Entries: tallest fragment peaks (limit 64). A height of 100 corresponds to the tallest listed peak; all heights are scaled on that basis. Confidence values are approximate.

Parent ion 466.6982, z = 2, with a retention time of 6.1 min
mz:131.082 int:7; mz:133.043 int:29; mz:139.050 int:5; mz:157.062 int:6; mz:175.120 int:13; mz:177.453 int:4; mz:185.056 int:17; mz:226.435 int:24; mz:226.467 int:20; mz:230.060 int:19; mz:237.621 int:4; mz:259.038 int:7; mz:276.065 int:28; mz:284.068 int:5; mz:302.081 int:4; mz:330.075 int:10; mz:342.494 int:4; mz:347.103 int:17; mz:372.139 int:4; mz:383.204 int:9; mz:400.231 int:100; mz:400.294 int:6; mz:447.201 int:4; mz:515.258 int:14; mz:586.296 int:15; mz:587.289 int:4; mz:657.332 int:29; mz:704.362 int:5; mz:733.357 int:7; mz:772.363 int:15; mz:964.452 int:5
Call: C[Carbamidomethyl]DAADPQR (99%)
Theoretical neutral mass: 931.3818 Da; Share of listed intensity explained: 61%; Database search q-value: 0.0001; Taxon: Homo sapiens
Interpreted peaks: 400.231 -> y3; 657.332 -> y6; 133.043 -> a1; 276.065 -> b2; 347.103 -> b3; 772.363 -> y7; 586.296 -> y5; 515.258 -> y4; 175.120 -> y1; 383.204 -> y3-NH3

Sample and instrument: This one is from Homo sapiens. Placental ECM proteins extracted, trypsin digested, C18 desalted; label-free reverse-phase nanoLC (Vanquish Neo) on Orbitrap Exploris 480 with FAIMS Pro. Sample conditions: material: decellularized placental extracellular matrix. Proteolysis: trypsin. The mass spectrometer was Orbitrap Exploris 480.